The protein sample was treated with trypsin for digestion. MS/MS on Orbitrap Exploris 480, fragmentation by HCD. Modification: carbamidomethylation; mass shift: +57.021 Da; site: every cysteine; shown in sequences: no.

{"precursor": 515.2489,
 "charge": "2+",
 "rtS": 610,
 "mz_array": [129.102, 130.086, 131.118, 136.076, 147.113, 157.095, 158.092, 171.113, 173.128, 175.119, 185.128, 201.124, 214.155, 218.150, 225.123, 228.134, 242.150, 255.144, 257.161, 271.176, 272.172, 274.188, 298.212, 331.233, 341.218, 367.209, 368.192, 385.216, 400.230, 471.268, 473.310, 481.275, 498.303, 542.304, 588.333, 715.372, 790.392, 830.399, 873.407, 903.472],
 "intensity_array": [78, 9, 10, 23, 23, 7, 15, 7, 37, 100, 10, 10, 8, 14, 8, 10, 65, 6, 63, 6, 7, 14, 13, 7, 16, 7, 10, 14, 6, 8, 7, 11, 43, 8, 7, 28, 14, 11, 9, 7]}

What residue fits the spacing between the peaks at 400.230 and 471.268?
Taking the difference yields 71.038, in agreement with alanine (A), residue mass 71.037.

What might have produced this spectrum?
GVDSEAAGAPR - 0.99

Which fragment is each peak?
a2 129.10
b2 157.10
y1-NH3 158.09
y1 175.12
y2-NH3 255.14
y2 272.17
y4 400.23
y5 471.27
y6 542.30
y9 873.41

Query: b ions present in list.
b2.

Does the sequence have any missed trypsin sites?
It has none.

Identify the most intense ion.
It is y1 at m/z 175.119: the last residue (R), charge 1+.